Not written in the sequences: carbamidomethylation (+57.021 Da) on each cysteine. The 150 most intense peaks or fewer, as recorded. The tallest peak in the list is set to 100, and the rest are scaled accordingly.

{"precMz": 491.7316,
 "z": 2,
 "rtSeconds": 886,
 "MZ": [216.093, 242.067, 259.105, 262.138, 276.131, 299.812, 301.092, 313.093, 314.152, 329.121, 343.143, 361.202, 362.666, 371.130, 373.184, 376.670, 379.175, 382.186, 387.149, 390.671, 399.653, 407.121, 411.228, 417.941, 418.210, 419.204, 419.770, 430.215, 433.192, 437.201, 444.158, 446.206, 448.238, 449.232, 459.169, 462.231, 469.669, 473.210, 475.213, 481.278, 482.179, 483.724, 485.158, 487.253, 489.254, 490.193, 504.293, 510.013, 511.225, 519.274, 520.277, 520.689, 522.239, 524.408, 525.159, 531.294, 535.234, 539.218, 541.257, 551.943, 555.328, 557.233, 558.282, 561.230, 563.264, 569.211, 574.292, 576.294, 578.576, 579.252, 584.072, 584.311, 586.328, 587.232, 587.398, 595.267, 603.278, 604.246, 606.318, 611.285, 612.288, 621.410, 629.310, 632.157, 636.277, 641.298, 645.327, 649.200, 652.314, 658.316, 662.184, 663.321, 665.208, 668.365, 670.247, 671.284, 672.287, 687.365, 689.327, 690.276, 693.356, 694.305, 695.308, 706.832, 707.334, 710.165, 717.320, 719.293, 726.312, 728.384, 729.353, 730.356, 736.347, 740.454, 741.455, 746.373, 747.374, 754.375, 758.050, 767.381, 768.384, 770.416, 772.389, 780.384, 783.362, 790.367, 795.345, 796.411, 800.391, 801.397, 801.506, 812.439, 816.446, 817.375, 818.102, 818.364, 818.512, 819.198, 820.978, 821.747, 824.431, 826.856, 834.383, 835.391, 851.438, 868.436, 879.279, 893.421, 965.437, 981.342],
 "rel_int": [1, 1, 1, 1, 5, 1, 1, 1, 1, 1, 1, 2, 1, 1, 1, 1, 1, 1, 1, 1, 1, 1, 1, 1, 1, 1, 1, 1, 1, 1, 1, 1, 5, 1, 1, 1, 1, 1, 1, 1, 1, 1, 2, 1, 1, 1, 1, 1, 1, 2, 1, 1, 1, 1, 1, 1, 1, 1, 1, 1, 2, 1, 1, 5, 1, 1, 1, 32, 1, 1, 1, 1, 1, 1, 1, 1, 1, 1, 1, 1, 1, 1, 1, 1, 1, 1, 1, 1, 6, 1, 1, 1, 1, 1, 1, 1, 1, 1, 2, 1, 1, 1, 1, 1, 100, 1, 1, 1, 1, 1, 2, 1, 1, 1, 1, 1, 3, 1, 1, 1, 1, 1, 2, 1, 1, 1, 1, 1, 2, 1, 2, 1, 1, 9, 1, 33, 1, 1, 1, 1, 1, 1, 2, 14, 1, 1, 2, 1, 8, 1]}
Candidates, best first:
  FQMGASVDK (confidence 99%)
Modifications: none
Chemical formula: C42H67N11O14S
Calculated mass: 981.4590 Da
Matched intensity: 64%
Bonds covered: 7 of 8
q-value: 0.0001
From protein: Rieske domain-containing protein (PDIGIT_LOCUS1594, A0A9W4U4B5)
Residues: 363-371
Precursor neutral mass: 981.449 Da
Residues whose order the peaks leave open: D8-K9
Fragment ions: 262.138 = y2 | 361.202 = y3 | 448.238 = y4 | 519.274 = y5 | 576.294 = y6 | 707.334 = y7 | 835.391 = y8 | 276.131 = b2 | 535.234 = b5 | 558.282 = y6-18 | 689.327 = y7-18 | 817.375 = y8-18 | 818.364 = y8-17 | 259.105 = b2-17 | 604.246 = b6-18 | 379.175 = a3 | 520.277 = y5 isotope

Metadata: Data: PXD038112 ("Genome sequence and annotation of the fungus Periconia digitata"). Organism of origin: Periconia digitata. Digested with trypsin. Acquired on timsTOF Pro.